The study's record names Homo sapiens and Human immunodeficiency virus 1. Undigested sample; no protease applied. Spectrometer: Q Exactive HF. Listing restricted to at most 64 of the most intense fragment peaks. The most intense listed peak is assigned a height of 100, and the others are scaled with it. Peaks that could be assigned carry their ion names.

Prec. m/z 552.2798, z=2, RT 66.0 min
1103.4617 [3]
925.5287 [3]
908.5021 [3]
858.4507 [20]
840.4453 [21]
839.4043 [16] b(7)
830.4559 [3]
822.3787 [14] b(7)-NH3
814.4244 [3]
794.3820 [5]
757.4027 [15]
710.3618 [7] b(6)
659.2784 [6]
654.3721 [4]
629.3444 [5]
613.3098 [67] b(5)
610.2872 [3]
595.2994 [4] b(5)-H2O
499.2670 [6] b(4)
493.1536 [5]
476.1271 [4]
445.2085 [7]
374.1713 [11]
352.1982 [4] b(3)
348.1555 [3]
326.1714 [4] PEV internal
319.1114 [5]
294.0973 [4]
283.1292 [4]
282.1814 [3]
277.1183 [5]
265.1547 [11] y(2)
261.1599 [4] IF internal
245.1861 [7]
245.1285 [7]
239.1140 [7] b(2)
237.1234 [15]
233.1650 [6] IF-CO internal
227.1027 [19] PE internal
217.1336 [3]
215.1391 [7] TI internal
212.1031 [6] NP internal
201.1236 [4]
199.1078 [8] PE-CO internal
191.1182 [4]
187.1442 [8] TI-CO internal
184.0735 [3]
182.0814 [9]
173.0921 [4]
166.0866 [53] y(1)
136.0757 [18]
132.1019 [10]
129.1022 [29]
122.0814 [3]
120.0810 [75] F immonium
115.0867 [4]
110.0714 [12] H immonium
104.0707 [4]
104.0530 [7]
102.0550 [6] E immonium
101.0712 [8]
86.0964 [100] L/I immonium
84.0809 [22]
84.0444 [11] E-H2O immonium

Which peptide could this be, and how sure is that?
{"HTIFNPEVF": 0.99}